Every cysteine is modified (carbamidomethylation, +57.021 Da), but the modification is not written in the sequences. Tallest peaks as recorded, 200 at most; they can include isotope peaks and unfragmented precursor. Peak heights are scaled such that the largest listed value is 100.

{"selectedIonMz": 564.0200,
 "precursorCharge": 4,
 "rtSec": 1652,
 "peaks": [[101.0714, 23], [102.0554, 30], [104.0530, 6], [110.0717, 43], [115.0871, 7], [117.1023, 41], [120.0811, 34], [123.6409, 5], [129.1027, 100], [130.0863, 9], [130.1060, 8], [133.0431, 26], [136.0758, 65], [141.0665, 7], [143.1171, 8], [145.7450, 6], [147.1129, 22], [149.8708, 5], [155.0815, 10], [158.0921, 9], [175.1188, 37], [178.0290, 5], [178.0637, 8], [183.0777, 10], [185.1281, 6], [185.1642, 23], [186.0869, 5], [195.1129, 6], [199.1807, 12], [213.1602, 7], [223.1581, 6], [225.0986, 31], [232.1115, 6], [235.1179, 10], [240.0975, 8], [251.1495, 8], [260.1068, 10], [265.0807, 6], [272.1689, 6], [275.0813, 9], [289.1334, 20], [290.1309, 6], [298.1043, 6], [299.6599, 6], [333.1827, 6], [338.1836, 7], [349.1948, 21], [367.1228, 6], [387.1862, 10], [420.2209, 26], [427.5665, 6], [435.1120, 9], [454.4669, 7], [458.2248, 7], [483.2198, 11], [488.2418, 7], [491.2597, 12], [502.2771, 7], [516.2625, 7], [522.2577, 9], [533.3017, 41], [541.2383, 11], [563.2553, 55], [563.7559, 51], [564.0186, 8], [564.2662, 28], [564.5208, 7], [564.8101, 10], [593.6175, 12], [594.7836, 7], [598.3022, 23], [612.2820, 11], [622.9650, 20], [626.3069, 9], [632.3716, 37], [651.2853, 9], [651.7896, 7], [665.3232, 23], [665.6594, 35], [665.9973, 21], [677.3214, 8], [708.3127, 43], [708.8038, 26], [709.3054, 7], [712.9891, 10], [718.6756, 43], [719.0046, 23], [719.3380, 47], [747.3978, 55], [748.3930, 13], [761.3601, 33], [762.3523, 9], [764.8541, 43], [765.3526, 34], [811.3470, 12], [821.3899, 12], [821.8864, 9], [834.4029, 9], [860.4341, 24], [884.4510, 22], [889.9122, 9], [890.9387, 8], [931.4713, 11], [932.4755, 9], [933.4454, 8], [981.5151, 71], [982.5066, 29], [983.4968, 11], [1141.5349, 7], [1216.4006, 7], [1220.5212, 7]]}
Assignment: VCKSHLLNCCPHDVLSGTR
Estimated confidence: very high, 99%
Mods: only the fixed ones; Formula: C92H153N31O29S3; Calculated mass: 2252.0613 Da; Precursor error: -4.6 ppm; Bond coverage: 17 of 18; From protein: Putative RNA-binding protein Luc7-like 2 (LUC7L2, Q9Y383); Neutral mass: 2252.051 Da; Residues the ladder does not order: G17-T18
Annotated peaks: 110.0717 [immonium H], 133.0431 [immonium C(cam)], 158.0921 [y1-NH3], 175.1188 [y1], 186.0869 [b3-NH3^2], 232.1115 [a2], 260.1068 [b2], 333.1827 [y3], 338.1836 [internal SHL], 420.2209 [y4], 435.1120 [internal NCC], 491.2597 [y9^2], 533.3017 [y5], 541.2383 [b13^3], 564.0186 [precursor^4], 593.6175 [y15^3], 612.2820 [b5], 632.3716 [y6], 651.2853 [y11^2], 651.7896 [y11^2 isotope], 665.3232 [y17^3], 665.6594 [y17^3 isotope], 665.9973 [y17^3 2nd isotope], 708.3127 [y12^2], 718.6756 [y18^3], 719.0046 [y18^3 isotope], 719.3380 [y18^3 2nd isotope], 747.3978 [y7], 764.8541 [y13^2], 765.3526 [y13^2 isotope], 811.3470 [b13^2], 821.3899 [y14^2], 821.8864 [y14^2 isotope], 884.4510 [y8], 889.9122 [y15^2], 933.4454 [y16^2], 981.5151 [y9], 1141.5349 [y10]

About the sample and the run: The sample comes from Homo sapiens. Sample details: material: peripheral blood mononuclear cells; treatment: inflammatory stimulation plus dexamethasone; extract: nuclear proteins; method: Q Exactive LC-MS/MS. Cleavage enzyme: trypsin. MS2 fragmentation method: HCD.